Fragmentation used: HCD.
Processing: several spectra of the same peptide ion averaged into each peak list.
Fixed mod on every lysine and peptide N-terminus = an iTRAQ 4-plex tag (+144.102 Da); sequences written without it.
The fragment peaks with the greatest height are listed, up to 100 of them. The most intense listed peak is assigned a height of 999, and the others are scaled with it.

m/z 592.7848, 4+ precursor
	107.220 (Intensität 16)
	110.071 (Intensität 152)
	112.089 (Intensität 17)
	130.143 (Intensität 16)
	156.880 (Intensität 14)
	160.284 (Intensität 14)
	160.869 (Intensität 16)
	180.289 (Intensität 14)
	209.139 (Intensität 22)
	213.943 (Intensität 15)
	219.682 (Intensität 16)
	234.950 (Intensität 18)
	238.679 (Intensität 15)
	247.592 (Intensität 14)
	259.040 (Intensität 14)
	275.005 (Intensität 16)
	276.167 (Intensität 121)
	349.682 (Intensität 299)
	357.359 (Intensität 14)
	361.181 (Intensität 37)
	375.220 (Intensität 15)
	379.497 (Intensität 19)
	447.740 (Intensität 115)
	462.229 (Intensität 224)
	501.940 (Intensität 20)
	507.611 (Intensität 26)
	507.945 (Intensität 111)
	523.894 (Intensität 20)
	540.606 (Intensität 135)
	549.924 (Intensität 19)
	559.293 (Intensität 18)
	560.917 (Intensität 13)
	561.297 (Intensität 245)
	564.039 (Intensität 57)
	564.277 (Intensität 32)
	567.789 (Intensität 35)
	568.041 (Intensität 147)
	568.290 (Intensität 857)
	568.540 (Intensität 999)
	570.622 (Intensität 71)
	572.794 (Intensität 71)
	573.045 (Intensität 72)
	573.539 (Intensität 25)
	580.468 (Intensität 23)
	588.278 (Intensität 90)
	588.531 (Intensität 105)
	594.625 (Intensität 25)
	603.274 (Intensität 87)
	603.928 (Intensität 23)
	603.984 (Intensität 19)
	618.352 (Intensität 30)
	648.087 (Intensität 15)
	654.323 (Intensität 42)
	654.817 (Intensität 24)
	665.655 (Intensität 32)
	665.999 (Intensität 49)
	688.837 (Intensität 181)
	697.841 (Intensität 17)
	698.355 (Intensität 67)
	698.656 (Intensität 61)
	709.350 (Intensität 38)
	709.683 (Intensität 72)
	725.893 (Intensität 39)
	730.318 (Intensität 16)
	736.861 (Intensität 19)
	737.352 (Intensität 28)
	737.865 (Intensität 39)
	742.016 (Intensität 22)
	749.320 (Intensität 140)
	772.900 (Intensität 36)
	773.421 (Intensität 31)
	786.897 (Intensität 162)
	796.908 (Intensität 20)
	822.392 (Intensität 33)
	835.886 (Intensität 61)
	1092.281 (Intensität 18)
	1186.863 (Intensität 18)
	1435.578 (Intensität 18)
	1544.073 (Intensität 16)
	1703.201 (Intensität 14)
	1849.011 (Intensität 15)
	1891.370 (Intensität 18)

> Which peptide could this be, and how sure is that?
SEWSDASQKS(ph)PVHVGETR, probability 99%

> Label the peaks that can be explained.
110.071: H immonium
112.089: R-NH3 immonium
276.167: y2
349.682: y6++
361.181: b2
447.740: y8++
462.229: y4
540.606: y13+++
561.297: y5
568.290: prec-H3PO4++++
568.540: prec-H3PO4++++ 13C
588.278: prec-H2O++++
588.531: prec-NH3++++
603.274: b13+++
618.352: y10-H3PO4++
654.323: b9++
654.817: b9++ 13C
688.837: b10-H3PO4++
698.355: y6
725.893: y12-H3PO4++
737.352: b11-H3PO4++
737.865: b11-H3PO4++ 13C
749.320: b5
786.897: b12-H3PO4++
835.886: b12++

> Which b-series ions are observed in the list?
b2, b5, b9, b12 and b13.

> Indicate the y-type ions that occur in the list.
y2, y4, y5, y6, y8 and y13.

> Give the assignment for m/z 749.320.
Peak at m/z 749.320, assigned b5: the first 5 residues (SEWSD), charge 1+.